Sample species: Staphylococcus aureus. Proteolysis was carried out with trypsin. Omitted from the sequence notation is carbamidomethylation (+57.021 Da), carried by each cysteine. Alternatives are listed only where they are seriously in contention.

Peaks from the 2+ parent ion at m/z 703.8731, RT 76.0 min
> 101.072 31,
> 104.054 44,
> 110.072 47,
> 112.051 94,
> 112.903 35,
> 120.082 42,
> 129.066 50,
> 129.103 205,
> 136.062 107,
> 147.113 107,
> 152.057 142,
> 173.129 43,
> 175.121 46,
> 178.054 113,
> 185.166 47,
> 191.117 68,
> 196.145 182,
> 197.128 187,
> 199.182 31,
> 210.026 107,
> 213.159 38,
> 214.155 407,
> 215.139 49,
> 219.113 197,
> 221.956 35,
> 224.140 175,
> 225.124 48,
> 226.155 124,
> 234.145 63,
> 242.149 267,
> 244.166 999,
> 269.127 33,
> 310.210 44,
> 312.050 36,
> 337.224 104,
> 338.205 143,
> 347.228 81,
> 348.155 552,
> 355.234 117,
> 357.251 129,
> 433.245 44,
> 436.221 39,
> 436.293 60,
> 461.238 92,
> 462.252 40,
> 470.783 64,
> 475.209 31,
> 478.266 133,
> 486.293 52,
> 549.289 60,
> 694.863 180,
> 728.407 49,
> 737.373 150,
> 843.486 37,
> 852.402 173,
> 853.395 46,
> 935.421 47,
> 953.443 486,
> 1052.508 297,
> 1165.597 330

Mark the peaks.
y1 +K 147.113 | y2 +S 234.145 | y3 +L 347.228 | y4 +D 462.252 | y5 +S 549.289 | y7 +ST 737.373 | y8 +D 852.402 | y9 +T 953.443 | y10 +V 1052.508 | y11 +I 1165.597 | b2 +QI 242.149 | b3 +I 355.234 | y1-H2O 129.103 | y9-H2O 935.421 | b2-H2O 224.140 | b2-NH3 225.124 | b3-H2O 337.224 | b3-NH3 338.205 | b4-H2O 436.293 | a1 101.072 | a2 214.155 | prec-H2O^2 694.863 | internal IV-CO 185.166 | internal IV 213.159

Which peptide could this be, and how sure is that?
QIIVTDSTSDLSK
Certainty: high